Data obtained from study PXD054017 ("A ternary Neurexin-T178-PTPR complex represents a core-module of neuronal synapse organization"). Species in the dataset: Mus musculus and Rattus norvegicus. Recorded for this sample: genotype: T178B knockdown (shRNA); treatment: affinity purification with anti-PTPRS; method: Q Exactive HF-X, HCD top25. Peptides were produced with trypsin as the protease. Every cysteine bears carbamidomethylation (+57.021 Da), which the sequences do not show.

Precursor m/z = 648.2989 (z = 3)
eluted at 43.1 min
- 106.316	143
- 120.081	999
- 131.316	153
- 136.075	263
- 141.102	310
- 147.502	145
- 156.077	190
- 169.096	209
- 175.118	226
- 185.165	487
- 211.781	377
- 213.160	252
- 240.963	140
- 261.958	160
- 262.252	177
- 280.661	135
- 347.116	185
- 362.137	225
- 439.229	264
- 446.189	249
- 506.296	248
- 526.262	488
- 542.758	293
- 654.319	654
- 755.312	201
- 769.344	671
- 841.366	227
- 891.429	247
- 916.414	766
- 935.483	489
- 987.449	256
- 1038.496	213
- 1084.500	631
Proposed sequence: VLDTNDNSPAFDQSTYR (0.99)
PTMs: none | Intensity explained: 67% | Observed mass: 1941.875 Da | Order not shown by the fragments: V1-L2, D3-S8, T15-Y16
Assigned peaks: imm F (120.081), imm Y (136.075), PA-CO internal (141.102), PA internal (169.096), y1 (175.118), a2 (185.165), b2 (213.160), y3 (439.229), y4 (526.262), y9++ (542.758), y5 (654.319), b7-NH3 (755.312), y6 (769.344), b8-H2O (841.366), y7 (916.414), y8 (987.449), y9 (1084.500)